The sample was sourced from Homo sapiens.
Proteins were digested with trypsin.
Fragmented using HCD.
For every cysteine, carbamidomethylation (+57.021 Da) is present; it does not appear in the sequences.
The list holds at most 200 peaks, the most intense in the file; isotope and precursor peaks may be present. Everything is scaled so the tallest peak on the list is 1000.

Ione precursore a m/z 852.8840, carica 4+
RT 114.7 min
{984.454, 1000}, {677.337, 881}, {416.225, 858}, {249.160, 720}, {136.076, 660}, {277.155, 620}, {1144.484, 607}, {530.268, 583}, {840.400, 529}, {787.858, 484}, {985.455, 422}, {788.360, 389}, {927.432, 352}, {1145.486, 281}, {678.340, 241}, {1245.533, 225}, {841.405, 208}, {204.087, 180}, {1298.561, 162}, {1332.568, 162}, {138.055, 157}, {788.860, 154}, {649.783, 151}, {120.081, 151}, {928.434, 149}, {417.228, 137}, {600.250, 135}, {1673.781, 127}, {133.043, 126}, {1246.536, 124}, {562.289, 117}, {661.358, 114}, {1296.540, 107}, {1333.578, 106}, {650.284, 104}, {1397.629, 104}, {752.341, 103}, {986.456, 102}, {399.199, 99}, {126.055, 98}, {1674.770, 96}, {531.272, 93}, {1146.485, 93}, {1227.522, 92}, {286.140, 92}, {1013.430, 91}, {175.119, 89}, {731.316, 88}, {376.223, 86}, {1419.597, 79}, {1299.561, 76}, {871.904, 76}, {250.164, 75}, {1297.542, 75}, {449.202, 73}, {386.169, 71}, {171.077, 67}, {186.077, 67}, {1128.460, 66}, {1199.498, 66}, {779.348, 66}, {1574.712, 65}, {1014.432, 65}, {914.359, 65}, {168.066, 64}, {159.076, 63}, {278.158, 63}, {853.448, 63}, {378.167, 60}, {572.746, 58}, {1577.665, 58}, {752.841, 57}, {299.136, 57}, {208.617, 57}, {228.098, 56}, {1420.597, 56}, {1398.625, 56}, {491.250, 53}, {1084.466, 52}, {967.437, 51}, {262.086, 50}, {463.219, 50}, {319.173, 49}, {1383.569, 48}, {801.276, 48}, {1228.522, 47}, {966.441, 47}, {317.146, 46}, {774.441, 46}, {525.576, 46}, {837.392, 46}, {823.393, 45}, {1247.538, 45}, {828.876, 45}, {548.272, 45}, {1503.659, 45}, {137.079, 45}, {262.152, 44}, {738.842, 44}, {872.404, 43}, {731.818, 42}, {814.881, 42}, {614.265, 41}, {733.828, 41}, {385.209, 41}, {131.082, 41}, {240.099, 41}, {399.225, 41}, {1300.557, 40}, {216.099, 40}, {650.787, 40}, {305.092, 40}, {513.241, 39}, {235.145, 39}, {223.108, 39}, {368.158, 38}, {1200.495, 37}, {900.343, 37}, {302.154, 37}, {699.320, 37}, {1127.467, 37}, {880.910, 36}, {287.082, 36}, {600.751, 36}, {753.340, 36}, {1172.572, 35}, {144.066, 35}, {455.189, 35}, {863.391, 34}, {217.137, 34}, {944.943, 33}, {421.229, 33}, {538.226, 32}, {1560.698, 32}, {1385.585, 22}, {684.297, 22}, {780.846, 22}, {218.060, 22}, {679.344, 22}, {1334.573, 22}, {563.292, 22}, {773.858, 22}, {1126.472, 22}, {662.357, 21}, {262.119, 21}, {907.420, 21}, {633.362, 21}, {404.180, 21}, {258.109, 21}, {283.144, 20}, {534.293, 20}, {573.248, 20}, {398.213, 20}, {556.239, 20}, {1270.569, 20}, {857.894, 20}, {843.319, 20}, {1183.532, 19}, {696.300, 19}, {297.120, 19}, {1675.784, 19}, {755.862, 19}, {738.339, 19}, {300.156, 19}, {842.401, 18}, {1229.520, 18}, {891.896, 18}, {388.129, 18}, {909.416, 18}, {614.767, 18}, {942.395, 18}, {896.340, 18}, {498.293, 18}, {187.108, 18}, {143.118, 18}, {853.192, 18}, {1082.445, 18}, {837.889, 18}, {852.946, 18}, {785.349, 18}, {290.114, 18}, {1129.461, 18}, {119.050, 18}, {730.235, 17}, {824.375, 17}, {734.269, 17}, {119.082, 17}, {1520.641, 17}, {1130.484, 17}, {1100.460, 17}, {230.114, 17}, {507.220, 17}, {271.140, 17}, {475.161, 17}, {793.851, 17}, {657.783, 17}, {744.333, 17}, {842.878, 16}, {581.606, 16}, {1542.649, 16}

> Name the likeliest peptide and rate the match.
{"IYVDAVINHM[Oxidation]CGNAVSAGTSSTCGSYFNPGSR": "99%"}

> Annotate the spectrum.
immonium F	120.081
int SA-CO	131.082
immonium C(cam)	133.043
immonium Y	136.076
immonium Y isotope	137.079
int SA	159.076
y1	175.119
int VS	187.108
y4++	208.617
int SAG	216.099
int CG	218.060
int AGT	230.114
a2	249.160
a2 isotope	250.164
int TC	262.086
int FN	262.119
y2	262.152
b2	277.155
b2 isotope	278.158
int VDA	286.140
int CGS-H2O	287.082
int CGS	305.092
int SAGT	317.146
y3	319.173
b3	376.223
int YVD	378.167
int VDAV	385.209
y4-H2O	398.213
y4-NH3	399.199
int DAVI	399.225
y4	416.225
y4 isotope	417.228
int YVDA	449.202
b4	491.250
y5-NH3	513.241
y5	530.268
y5 isotope	531.272
a5	534.293
b5	562.289
b5 isotope	563.292
y10++	572.746
y10++ isotope	573.248
y11-H2O++	614.265
y11-H2O++ isotope	614.767
a6	633.362
y12-H2O++	657.783
b6	661.358
b6 isotope	662.357
y6	677.337
y6 isotope	678.340
y6 2nd isotope	679.344
b13++	752.341
b13++ isotope	752.841
b13++ 2nd isotope	753.340
b7	774.441
b14-NH3++	779.348
b14++	787.858
b14++ isotope	788.360
b14++ 2nd isotope	788.860
b15-NH3++	828.876
b15++	837.392
b15++ isotope	837.889
y7	840.400
y7 isotope	841.405
y7 2nd isotope	842.401
b16-H2O++	871.904
b16-H2O++ isotope	872.404
b16++	880.910
b17-H2O++	907.420
y8-H2O	909.416
y8	927.432
y8 isotope	928.434
b18++	944.943
y9-H2O	966.441
y9-NH3	967.437
y9	984.454
y9 isotope	985.455
y9 2nd isotope	986.456
y10-H2O	1126.472
y10-NH3	1127.467
y10	1144.484
y10 isotope	1145.486
y10 2nd isotope	1146.485
b10	1172.572
y11-H2O	1227.522
y11-H2O isotope	1228.522
y11-H2O 2nd isotope	1229.520
y11	1245.533
y11 isotope	1246.536
y11 2nd isotope	1247.538
y12	1332.568
y12 isotope	1333.578
y12 2nd isotope	1334.573
y13	1419.597
y13 isotope	1420.597
y14	1520.641
b14	1574.712
y15	1577.665
b15	1673.781
b15 isotope	1674.770
b15 2nd isotope	1675.784

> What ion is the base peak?
That's y9 at m/z 984.454, in other words the last 9 residues (GSYFNPGSR), charge 1+.